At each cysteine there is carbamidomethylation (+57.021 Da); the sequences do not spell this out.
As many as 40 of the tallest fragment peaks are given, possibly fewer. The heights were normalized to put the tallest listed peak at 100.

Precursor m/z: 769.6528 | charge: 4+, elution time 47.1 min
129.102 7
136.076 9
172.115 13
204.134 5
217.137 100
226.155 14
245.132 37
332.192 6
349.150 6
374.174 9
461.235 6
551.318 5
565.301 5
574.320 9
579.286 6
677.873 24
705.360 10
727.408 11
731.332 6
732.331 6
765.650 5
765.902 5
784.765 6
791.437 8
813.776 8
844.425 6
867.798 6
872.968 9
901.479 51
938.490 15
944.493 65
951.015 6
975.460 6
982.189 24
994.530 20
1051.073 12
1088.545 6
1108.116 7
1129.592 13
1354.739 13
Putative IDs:
  MLETYSHLLSVGYQVPKPEVVMLEQGK: very strong
Chemical formula: C139H223N33O41S2
Monoisotopic mass: 3074.5821 Da
Mass error: +0.0 ppm
Share of listed intensity explained: 87%
Cleavages seen: 18 of 26
Measured neutral mass: 3074.582 Da
Fragment assignments:
y1-H2O	129.102
Imm-Y	136.076
y2	204.134
a2	217.137
internal PK	226.155
b2	245.132
y3	332.192
internal GYQ	349.150
b3	374.174
y4	461.235
internal PKPEV	551.318
y10++	565.301
y5	574.320
b10-H2O++	579.286
y12++	677.873
y6	705.360
y13++	727.408
y14++	791.437
y23+++	867.798
y15++	872.968
y16++	901.479
y25+++	944.493
y17++	951.015
b8	975.460
y26+++	982.189
y18++	994.530
y19++	1051.073
b9	1088.545
y10	1129.592
y12	1354.739

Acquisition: Fragment ions were generated by HCD. Material: synthetic peptides.